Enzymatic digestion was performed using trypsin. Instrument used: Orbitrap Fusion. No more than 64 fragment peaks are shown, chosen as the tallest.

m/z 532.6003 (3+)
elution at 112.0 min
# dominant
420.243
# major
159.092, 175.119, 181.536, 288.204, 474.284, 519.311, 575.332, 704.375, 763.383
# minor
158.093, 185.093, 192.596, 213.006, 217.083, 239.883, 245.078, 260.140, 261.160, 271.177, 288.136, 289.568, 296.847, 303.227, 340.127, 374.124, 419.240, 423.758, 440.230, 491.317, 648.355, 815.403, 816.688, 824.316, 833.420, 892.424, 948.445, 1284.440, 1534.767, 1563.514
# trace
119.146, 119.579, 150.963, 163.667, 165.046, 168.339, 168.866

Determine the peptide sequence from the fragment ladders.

The precursor has m/z 532.6003 and charge 3+, which gives a neutral mass of 1594.779 Da.

y ions, from the C-terminus, starting at water plus a proton (19.018):
y1 175.119: +156.101 = R
y2 288.204: +113.085 = L/I
y3 474.284: +186.080 = W
y4 575.332: +101.048 = T
y5 704.375: +129.043 = E
y6 833.420: +129.045 = E
y7 948.445: +115.025 = D
Whole peptide (MH+) minus the last y ion: 647.34 = a gap, left open

b ladder, read from the N-terminal end, beginning with a proton (1.007):
b1 420.243: +419.236 = D with the terminal +304.21
b2 519.311: +99.068 = V
b3 648.355: +129.044 = E
b4 763.383: +115.028 = D
b5 892.424: +129.041 = E

Matched to (tmtpro)-DVEDEETWIR, 1594.780 Da calc. The mass differences alone cannot distinguish L from I.

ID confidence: secure, 99%
Peak assignments:
m/z 158.093: y1-NH3
m/z 159.092: imm(W)
m/z 175.119: y1
m/z 217.083: internal-ED-CO
m/z 245.078: internal-ED
m/z 260.140: internal-TW-CO
m/z 271.177: y2-NH3
m/z 288.136: internal-TW
m/z 288.204: y2
m/z 374.124: internal-EDE
m/z 420.243: b1
m/z 474.284: y3
m/z 491.317: a2
m/z 519.311: b2
m/z 575.332: y4
m/z 648.355: b3
m/z 704.375: y5
m/z 763.383: b4
m/z 815.403: y6-H2O
m/z 833.420: y6
m/z 892.424: b5
m/z 948.445: y7